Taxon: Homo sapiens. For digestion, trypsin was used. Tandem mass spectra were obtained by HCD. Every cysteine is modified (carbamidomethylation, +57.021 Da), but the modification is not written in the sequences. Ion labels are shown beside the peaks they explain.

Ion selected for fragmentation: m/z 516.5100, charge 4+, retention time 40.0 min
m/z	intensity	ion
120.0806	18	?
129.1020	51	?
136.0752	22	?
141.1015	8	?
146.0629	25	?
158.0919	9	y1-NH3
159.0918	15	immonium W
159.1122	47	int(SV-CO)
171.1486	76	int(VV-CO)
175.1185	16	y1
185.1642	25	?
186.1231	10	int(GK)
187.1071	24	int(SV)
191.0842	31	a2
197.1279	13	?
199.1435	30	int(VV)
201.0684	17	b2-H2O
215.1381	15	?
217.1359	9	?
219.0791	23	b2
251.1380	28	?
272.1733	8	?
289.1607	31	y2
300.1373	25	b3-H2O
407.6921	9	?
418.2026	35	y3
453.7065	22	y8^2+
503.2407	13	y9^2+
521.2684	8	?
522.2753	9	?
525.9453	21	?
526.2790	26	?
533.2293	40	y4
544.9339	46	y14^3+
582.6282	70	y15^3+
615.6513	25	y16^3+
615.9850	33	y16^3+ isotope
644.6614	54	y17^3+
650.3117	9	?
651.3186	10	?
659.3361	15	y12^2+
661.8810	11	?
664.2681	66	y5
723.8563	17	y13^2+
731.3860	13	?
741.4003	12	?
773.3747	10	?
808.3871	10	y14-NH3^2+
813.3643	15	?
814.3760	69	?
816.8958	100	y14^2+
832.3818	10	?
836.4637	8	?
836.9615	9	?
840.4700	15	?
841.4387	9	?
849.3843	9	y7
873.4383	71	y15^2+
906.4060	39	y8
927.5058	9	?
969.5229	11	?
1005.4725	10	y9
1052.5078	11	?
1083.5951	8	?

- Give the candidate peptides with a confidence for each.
  1. MSVIWERGVVGGKMDENR - 0.99